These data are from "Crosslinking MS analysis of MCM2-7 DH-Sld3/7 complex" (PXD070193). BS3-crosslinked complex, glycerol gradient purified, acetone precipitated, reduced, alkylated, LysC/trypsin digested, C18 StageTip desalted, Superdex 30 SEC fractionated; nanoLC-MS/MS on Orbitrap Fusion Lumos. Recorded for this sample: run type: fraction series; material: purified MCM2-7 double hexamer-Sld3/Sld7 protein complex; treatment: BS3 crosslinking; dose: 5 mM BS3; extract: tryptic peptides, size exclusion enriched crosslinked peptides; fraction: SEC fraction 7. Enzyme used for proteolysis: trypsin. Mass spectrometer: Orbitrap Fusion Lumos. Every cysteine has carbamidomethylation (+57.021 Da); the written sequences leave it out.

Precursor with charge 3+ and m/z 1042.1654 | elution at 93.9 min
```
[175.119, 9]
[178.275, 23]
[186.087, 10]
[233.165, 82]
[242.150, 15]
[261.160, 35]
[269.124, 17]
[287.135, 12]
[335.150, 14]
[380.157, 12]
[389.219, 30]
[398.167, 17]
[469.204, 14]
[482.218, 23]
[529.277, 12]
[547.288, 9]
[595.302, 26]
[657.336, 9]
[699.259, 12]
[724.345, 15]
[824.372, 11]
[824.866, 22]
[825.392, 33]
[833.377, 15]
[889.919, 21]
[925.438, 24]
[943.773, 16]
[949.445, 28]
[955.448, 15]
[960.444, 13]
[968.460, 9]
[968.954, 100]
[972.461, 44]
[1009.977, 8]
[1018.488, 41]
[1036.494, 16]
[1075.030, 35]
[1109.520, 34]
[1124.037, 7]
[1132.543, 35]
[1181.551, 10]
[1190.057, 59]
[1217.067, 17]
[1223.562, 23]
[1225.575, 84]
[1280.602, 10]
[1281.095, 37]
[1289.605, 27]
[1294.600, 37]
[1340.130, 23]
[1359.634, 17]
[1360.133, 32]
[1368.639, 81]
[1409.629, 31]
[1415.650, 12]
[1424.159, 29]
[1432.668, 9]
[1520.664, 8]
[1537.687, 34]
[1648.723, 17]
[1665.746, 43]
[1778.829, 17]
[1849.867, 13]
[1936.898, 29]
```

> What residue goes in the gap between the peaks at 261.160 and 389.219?
A residue mass of 128.059, that of glutamine (Q), matches the observed gap of 128.059.

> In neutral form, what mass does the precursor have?
The neutral mass is 3123.474 Da, from (m/z − 1.00728) × 3.

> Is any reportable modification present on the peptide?
Modified: yes (deamidation on N17).

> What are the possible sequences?
1. FLQGTQADDLVSAIQQN[Deamidated]ANHFTELFCR, 98%

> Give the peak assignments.
175.119 (y1), 186.087 (int. QG), 233.165 (a2), 242.150 (int. LQ), 261.160 (b2), 269.124 (int. QGT-H2O), 287.135 (int. QGT), 335.150 (y2), 389.219 (b3), 482.218 (y3), 529.277 (b5-H2O), 547.288 (b5), 595.302 (y4), 657.336 (b6-H2O), 724.345 (y5), 824.372 (y13-H2O^2), 824.866 (y13-NH3^2), 825.392 (y6), 833.377 (y13^2), 889.919 (y14^2), 925.438 (y15^2), 955.448 (y25^3), 960.444 (y16-NH3^2), 968.954 (y16^2), 972.461 (y7), 1009.977 (y17-NH3^2), 1018.488 (y17^2), 1036.494 (prec-NH3^3), 1075.030 (y18^2), 1109.520 (y8), 1124.037 (y19-NH3^2), 1132.543 (y19^2), 1181.551 (y20-NH3^2), 1190.057 (y20^2), 1217.067 (y21-NH3^2), 1223.562 (y9), 1225.575 (y21^2), 1280.602 (y22-H2O^2), 1281.095 (y22-NH3^2), 1289.605 (y22^2), 1294.600 (y10), 1340.130 (y23^2), 1359.634 (y24-H2O^2), 1360.133 (y24-NH3^2), 1368.639 (y24^2), 1409.629 (y11), 1424.159 (y25-NH3^2), 1432.668 (y25^2), 1520.664 (y12-NH3), 1537.687 (y12), 1648.723 (y13-NH3), 1665.746 (y13), 1778.829 (y14), 1849.867 (y15), 1936.898 (y16)